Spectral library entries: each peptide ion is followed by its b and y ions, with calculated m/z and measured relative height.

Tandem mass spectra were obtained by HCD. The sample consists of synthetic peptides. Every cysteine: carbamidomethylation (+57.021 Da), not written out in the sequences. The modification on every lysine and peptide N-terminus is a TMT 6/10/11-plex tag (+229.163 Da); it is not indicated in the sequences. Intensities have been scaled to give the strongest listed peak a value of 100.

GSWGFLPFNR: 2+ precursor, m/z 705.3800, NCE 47
m/z = 1123.57; i = 1; assignment = y(9)
m/z = 1036.54; i = 1; assignment = y(8)
m/z = 877.48; i = 8; assignment = b(6)
m/z = 850.46; i = 9; assignment = y(7)
m/z = 793.44; i = 2; assignment = y(6)
m/z = 764.39; i = 44; assignment = b(5)
m/z = 646.37; i = 5; assignment = y(5)
m/z = 617.32; i = 92; assignment = b(4)
m/z = 560.30; i = 23; assignment = b(3)
m/z = 533.28; i = 31; assignment = y(4)
m/z = 436.23; i = 4; assignment = y(3)
m/z = 374.22; i = 54; assignment = b(2)
m/z = 289.16; i = 17; assignment = y(2)
m/z = 287.19; i = 46; assignment = b(1)
m/z = 175.12; i = 100; assignment = y(1)

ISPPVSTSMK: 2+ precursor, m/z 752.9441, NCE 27
m/z = 1162.63; i = 19; assignment = y(9)
m/z = 1129.61; i = 1; assignment = b(9)
m/z = 1075.60; i = 24; assignment = y(8)
m/z = 998.57; i = 2; assignment = b(8)
m/z = 978.55; i = 7; assignment = y(7)
m/z = 911.54; i = 2; assignment = b(7)
m/z = 881.50; i = 1; assignment = y(6)
m/z = 810.49; i = 3; assignment = b(6)
m/z = 782.43; i = 11; assignment = y(5)
m/z = 723.46; i = 5; assignment = b(5)
m/z = 594.35; i = 5; assignment = y(3)
m/z = 581.82; i = 7; assignment = y(9)^2
m/z = 538.30; i = 49; assignment = y(8)^2
m/z = 527.34; i = 1; assignment = b(3)
m/z = 507.32; i = 5; assignment = y(2)
m/z = 489.78; i = 3; assignment = y(7)^2
m/z = 430.29; i = 80; assignment = b(2)
m/z = 376.28; i = 14; assignment = y(1)
m/z = 343.25; i = 100; assignment = b(1)

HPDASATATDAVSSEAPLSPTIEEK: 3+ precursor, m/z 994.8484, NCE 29
m/z = 1740.82; i = 11; assignment = b(16)
m/z = 1669.79; i = 7; assignment = b(15)
m/z = 1616.86; i = 9; assignment = y(13)
m/z = 1529.83; i = 5; assignment = y(12)
m/z = 1453.71; i = 2; assignment = b(13)
m/z = 1442.79; i = 5; assignment = y(11)
m/z = 1366.68; i = 14; assignment = b(12)
m/z = 1313.75; i = 18; assignment = y(10)
m/z = 1267.61; i = 18; assignment = b(11)
m/z = 1242.71; i = 100; assignment = y(9)
m/z = 1196.57; i = 14; assignment = b(10)
m/z = 1145.66; i = 7; assignment = y(8)
m/z = 1081.55; i = 5; assignment = b(9)
m/z = 1032.58; i = 27; assignment = y(7)
m/z = 980.50; i = 11; assignment = b(8)
m/z = 945.55; i = 70; assignment = y(6)
m/z = 909.46; i = 9; assignment = b(7)
m/z = 870.92; i = 5; assignment = b(16)^2
m/z = 848.49; i = 7; assignment = y(5)
m/z = 835.40; i = 5; assignment = b(15)^2
m/z = 808.42; i = 14; assignment = b(6)
m/z = 747.45; i = 9; assignment = y(4)
m/z = 737.38; i = 5; assignment = b(5)
m/z = 727.36; i = 9; assignment = b(13)^2
m/z = 683.84; i = 20; assignment = b(12)^2
m/z = 657.38; i = 5; assignment = y(10)^2
m/z = 650.35; i = 5; assignment = b(4)
m/z = 634.31; i = 70; assignment = b(11)^2
m/z = 621.86; i = 11; assignment = y(9)^2
m/z = 598.79; i = 82; assignment = b(10)^2
m/z = 579.31; i = 9; assignment = b(3)
m/z = 541.28; i = 9; assignment = b(9)^2
m/z = 516.79; i = 2; assignment = y(7)^2
m/z = 505.32; i = 11; assignment = y(2)
m/z = 490.75; i = 7; assignment = b(8)^2
m/z = 473.28; i = 9; assignment = y(6)^2
m/z = 455.24; i = 9; assignment = b(7)^2
m/z = 404.71; i = 5; assignment = b(6)^2
m/z = 376.28; i = 18; assignment = y(1)
m/z = 369.19; i = 2; assignment = b(5)^2
m/z = 367.23; i = 14; assignment = b(1)

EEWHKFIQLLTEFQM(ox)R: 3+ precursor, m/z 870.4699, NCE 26
m/z = 1181.60; i = 33; assignment = y(9)
m/z = 1080.60; i = 17; assignment = b(13)^2
m/z = 1053.54; i = 17; assignment = y(8)
m/z = 1007.06; i = 50; assignment = b(12)^2
m/z = 942.54; i = 17; assignment = b(11)^2
m/z = 940.46; i = 17; assignment = y(7)
m/z = 900.01; i = 17; assignment = y(12)^2
m/z = 892.02; i = 67; assignment = b(10)^2
m/z = 835.48; i = 83; assignment = b(9)^2
m/z = 827.37; i = 17; assignment = y(6)
m/z = 811.39; i = 17; assignment = b(4)
m/z = 778.93; i = 100; assignment = b(8)^2
m/z = 714.91; i = 100; assignment = b(7)^2
m/z = 674.33; i = 17; assignment = b(3)
m/z = 658.36; i = 100; assignment = b(6)^2
m/z = 584.83; i = 83; assignment = b(5)^2
m/z = 488.26; i = 33; assignment = b(2)
m/z = 175.12; i = 17; assignment = y(1)

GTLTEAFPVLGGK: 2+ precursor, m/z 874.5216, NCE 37
m/z = 1461.85; i = 1; assignment = y(12)
m/z = 1372.77; i = 1; assignment = b(12)
m/z = 1360.80; i = 3; assignment = y(11)
m/z = 1315.75; i = 2; assignment = b(11)
m/z = 1258.72; i = 5; assignment = b(10)
m/z = 1247.72; i = 7; assignment = y(10)
m/z = 1146.67; i = 10; assignment = y(9)
m/z = 1145.64; i = 11; assignment = b(9)
m/z = 1046.57; i = 5; assignment = b(8)
m/z = 1017.63; i = 14; assignment = y(8)
m/z = 949.52; i = 53; assignment = b(7)
m/z = 946.59; i = 21; assignment = y(7)
m/z = 802.45; i = 78; assignment = b(6)
m/z = 799.52; i = 100; assignment = y(6)
m/z = 731.41; i = 67; assignment = b(5)
m/z = 702.47; i = 7; assignment = y(5)
m/z = 603.40; i = 48; assignment = y(4)
m/z = 602.37; i = 28; assignment = b(4)
m/z = 501.32; i = 31; assignment = b(3)
m/z = 490.32; i = 62; assignment = y(3)
m/z = 433.30; i = 24; assignment = y(2)
m/z = 388.24; i = 37; assignment = b(2)
m/z = 376.28; i = 22; assignment = y(1)
m/z = 287.19; i = 14; assignment = b(1)

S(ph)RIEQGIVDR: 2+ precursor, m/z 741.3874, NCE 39
m/z = 1192.63; i = 8; assignment = b(8)
m/z = 929.51; i = 8; assignment = y(8)
m/z = 816.42; i = 6; assignment = y(7)
m/z = 687.38; i = 10; assignment = y(6)
m/z = 596.82; i = 1; assignment = b(8)^2
m/z = 559.32; i = 6; assignment = y(5)
m/z = 543.31; i = 3; assignment = y(9)^2
m/z = 502.30; i = 1; assignment = y(4)
m/z = 389.21; i = 4; assignment = y(3)
m/z = 290.15; i = 7; assignment = y(2)
m/z = 175.12; i = 100; assignment = y(1)